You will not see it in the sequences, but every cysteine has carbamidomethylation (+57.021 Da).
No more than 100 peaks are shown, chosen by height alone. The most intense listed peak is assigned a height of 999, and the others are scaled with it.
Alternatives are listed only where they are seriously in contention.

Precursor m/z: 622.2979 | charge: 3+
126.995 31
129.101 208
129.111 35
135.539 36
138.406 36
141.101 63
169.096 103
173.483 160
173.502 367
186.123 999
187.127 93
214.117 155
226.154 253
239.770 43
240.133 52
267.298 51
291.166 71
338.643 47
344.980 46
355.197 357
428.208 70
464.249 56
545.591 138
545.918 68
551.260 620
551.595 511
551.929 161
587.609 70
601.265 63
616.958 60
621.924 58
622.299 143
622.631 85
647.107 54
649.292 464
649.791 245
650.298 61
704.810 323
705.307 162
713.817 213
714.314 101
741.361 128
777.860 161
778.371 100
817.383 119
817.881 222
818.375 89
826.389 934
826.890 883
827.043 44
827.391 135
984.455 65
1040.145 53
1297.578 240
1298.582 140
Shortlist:
1) NVPKEPSEENGHQQGSK, probability 0.99
Molecular formula: C76H121N25O30
Monoisotopic mass: 1863.8711 Da
Share of listed intensity explained: 82%
Bond coverage: 8 of 16
Species: Mus musculus
Residues whose order the peaks leave open: N1-V2, P6-E8, G11-Q14, G15-K17
Explained peaks: 129.101 [y1-H2O]; 186.123 [a2]; 187.127 [a2 13C]; 214.117 [b2]; 226.154 [int. PK]; 291.166 [y3]; 355.197 [int. PKE]; 428.208 [y8++]; 551.260 [y15+++]; 551.595 [y15+++ 13C]; 551.929 [y15+++ 13C2]; 622.299 [prec+++]; 622.631 [prec+++ 13C]; 649.292 [y12++]; 649.791 [y12++ 13C]; 650.298 [y12++ 13C2]; 704.810 [y13-H2O++]; 705.307 [y13-H2O++ 13C]; 713.817 [y13++]; 714.314 [y13++ 13C]; 741.361 [y7]; 777.860 [y14++]; 817.383 [y15-H2O++]; 817.881 [y15-NH3++]; 818.375 [y15-NH3++ 13C]; 826.389 [y15++]; 826.890 [y15++ 13C]; 827.391 [y15++ 13C2]; 984.455 [y9]; 1297.578 [y12]; 1298.582 [y12 13C]

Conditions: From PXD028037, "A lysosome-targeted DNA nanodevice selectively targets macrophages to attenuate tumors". Sample species: Mus musculus. Peptides were generated by digestion with trypsin. MS instrument: Orbitrap Fusion Lumos | fragmentation: HCD.